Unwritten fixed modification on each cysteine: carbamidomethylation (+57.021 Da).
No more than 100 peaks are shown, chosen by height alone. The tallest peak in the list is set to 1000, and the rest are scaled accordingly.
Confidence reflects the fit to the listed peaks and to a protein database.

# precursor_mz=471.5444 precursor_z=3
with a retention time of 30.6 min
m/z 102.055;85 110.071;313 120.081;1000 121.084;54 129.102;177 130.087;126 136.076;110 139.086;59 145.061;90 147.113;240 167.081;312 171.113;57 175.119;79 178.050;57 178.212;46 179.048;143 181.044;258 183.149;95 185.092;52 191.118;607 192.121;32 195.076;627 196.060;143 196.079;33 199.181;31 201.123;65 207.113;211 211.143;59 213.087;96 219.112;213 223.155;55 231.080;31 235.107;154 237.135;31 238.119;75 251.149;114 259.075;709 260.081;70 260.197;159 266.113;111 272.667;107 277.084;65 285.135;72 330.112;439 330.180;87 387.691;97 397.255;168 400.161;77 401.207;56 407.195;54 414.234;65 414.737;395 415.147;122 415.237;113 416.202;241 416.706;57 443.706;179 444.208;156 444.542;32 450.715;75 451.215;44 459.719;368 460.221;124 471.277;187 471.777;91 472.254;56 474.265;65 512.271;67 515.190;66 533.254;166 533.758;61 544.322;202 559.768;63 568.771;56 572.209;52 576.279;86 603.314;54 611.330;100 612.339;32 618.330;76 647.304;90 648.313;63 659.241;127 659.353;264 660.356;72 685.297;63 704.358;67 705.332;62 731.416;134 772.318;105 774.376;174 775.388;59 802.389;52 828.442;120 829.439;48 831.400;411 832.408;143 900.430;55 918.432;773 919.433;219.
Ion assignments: a1+ = 102.055; H immonium = 110.071; F immonium = 120.081; F immonium iso1 = 121.084; y1-H2O+ = 129.102; y1-NH3+ = 130.087; internal SG = 145.061; y1+ = 147.113; internal AF-CO = 191.118; internal AF-CO iso1 = 192.121; internal FS-CO = 207.113; b2-CH4SO+ = 213.087; internal AF = 219.112; internal HI-CO = 223.155; internal FS = 235.107; internal HI = 251.149; b2-H2O+ = 259.075; b2-H2O+ iso1 = 260.081; y2+ = 260.197; y4++ = 272.667; b2+ = 277.084; internal FH = 285.135; b3-H2O+ = 330.112; y5++ = 330.180; y6++ = 387.691; y3+ = 397.255; internal DFH = 400.161; y7-H2O++ = 407.195; y7++ = 416.202; y7++ iso1 = 416.706; y8-H2O++ = 450.715; y8-H2O++ iso1 = 451.215; y8++ = 459.719; y8++ iso1 = 460.221; internal DDFH = 515.190; y9++ = 533.254; y9++ iso1 = 533.758; y4+ = 544.322; y10-H2O++ = 559.768; y10++ = 568.771; y5+ = 659.353; y5+ iso1 = 660.356; y6+ = 774.376; y6+ iso1 = 775.388; y7+ = 831.400; y7+ iso1 = 832.408; y8-H2O+ = 900.430; y8+ = 918.432; y8+ iso1 = 919.433
Sequence: EM(+15.99)AFSGDDFHIK (confident, 99%)
Intensity explained: 63%; Bonds covered: 10 of 11; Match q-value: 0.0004

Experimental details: Sample details: run type: standard; material: synthetic tryptic peptide pool. For these measurements the instrument was Orbitrap Fusion ETD and fragmentation was done by HCD. Material: synthetic peptides.